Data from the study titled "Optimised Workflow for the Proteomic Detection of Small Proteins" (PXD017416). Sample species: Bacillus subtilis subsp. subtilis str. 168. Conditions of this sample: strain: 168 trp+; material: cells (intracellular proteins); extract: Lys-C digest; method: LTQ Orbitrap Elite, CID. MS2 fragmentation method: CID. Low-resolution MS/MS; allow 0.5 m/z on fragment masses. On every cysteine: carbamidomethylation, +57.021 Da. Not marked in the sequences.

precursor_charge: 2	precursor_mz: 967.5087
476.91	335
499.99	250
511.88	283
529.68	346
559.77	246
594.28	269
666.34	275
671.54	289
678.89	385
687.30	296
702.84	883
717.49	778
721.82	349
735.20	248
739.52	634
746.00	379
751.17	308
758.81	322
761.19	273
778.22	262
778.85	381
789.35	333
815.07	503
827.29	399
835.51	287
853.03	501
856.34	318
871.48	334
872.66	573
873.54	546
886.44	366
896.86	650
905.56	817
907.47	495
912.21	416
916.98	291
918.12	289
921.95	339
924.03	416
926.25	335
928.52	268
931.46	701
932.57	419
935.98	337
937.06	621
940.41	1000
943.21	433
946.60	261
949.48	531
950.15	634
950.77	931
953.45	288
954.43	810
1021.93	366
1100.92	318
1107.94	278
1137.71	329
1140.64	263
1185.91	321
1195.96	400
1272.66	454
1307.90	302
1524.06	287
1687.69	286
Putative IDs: not identified
Observed mass: 1933.003 Da